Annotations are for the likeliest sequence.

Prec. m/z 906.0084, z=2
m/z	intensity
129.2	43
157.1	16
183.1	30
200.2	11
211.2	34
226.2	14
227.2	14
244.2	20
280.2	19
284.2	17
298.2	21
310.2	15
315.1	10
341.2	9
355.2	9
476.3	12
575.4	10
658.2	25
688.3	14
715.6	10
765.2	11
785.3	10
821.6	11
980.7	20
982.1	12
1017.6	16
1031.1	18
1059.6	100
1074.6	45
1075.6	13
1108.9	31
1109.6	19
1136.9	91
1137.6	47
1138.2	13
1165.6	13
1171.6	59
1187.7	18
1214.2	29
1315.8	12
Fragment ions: y11 1171.6, y10 1074.6, b3 284.2, y1-H2O 157.1, b2 227.2, y10 iso1 1075.6, a4 355.2
Best candidate: LLGVEQPVMGDLIATVR
Estimated confidence: 90%
Other candidates: n/a
Modified residues: none
Intensity explained: 18%
Bond coverage: 4 of 16
From protein: Alanine--tRNA ligase (alaS, A0QWQ4)

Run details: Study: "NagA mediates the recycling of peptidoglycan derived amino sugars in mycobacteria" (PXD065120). Origin (species): Mycolicibacterium smegmatis. Recorded for this sample: material: whole cells; medium: Middlebrook 7H9; time: mid-exponential phase (OD600 0.8); genotype: wild type. The protein sample was treated with trypsin for digestion. Mass spectrometer used: Orbitrap Fusion. Expect fragment mass errors of up to 0.5 m/z.